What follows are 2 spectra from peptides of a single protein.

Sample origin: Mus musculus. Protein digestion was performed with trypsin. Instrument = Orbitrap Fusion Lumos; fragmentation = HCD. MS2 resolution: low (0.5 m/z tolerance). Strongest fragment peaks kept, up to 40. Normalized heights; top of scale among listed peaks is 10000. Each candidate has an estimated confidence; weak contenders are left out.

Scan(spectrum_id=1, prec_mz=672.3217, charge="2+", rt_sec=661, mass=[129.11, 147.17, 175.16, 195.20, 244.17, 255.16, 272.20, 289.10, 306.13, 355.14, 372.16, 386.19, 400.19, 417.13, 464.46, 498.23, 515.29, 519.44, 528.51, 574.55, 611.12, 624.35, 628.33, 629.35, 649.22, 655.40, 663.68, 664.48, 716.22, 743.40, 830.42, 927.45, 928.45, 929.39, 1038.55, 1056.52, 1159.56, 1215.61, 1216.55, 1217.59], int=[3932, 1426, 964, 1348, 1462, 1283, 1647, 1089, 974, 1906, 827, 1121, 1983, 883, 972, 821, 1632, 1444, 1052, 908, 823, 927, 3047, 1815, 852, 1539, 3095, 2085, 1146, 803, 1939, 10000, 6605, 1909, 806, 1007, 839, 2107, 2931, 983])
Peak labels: y1 (175.16), y2 (272.20), y3 (386.19), y4 (515.29), y5 (628.33), y6 (743.40), y6(2+) (372.16), y7 (830.42), y8 (927.45), y8(2+) (464.46), y9(2+) (528.51), y11 (1215.61), b3 (289.10), b4 (417.13), b7 (716.22), y2-NH3 (255.16), y4-NH3 (498.23), y9-NH3 (1038.55), y9-H2O(2+) (519.44), b4-NH3 (400.19), p-H2O(2+) (663.68), y8 13C (928.45)
Assignment: KGCQPSDIENPR (secure)

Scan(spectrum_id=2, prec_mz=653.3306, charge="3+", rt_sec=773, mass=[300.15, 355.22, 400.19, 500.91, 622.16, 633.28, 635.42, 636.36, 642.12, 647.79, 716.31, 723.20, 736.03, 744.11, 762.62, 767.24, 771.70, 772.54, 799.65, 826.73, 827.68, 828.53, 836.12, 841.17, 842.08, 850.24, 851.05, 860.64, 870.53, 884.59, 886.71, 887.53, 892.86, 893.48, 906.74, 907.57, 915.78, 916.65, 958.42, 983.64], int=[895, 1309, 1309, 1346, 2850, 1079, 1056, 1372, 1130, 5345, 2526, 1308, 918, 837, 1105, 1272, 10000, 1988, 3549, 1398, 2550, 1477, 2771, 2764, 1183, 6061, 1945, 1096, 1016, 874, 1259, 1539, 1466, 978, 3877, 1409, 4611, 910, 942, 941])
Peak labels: y6 (633.28), y9(2+) (500.91), y11(2+) (622.16), y13(2+) (723.20), y14(2+) (771.70), y17(2+) (915.78), b7 (716.31), b9 (958.42), b15(2+) (799.65), b16(2+) (850.24), b17(2+) (906.74), b4-NH3 (400.19), y8 or y16(2+) (886.71)
Assignment: KGCQPSDIENPRGSQTIK (secure)

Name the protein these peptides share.
Integrin beta-1 (Itgb1, P09055).

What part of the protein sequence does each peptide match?
KGCQPSDIENPR (73-84), KGCQPSDIENPRGSQTIK (73-90).

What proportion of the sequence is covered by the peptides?
They cover 18 of 798 residues (2%).